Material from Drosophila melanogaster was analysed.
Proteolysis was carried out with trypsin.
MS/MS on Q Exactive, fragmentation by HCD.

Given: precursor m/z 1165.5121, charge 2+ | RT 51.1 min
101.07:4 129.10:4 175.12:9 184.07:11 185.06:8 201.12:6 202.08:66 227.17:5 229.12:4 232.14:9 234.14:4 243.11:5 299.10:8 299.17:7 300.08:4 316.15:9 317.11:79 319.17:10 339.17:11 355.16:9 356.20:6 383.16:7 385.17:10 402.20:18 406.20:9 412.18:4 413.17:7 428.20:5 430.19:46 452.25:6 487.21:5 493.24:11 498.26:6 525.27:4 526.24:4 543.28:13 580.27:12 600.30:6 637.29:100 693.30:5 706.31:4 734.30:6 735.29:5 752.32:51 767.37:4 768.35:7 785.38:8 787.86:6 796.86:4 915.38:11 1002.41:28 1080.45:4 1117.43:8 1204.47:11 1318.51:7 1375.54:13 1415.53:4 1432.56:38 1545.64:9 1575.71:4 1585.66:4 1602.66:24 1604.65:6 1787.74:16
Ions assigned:
ion	m/z
y1	175.12
y2	232.14
y3	319.17
y4	406.20
y5	493.24
y6	580.27
y7	637.29
y8	752.32
y9	915.38
y10	1002.41
y11	1117.43
y12	1204.47
y13	1318.51
y14	1375.54
y15	1432.56
y16	1545.64
y17	1602.66
y19	1787.74
b2	202.08
b3	317.11
b4	430.19
b5	543.28
b6	600.30
b8	785.38
y8-H2O	734.30
y8-NH3	735.29
y15-NH3	1415.53
b2-H2O	184.07
b2-NH3	185.06
b3-H2O	299.10
b3-NH3	300.08
b4-H2O	412.18
b4-NH3	413.17
b5-H2O	525.27
b8-H2O	767.37
b8-NH3	768.35
a4	402.20
internal DI-CO	201.12
internal IL	227.17
internal DI	229.12
internal GQG	243.11
internal LGQ	299.17
internal SDI	316.15
internal LGQG	356.20
Q immonium	101.07
Interpretation: NSDILGQGLGGNSDSYN[Deamidated]GSSSSGR
Reliability: 0.99
Mods: deamidation on N17; Formula: C91H144N30O42; Calculated monoisotopic mass: 2329.0054 Da; Error: +1.8 ppm; Matched intensity: 87%; Backbone bonds with an ion: 22 of 23; Observed mass: 2329.010 Da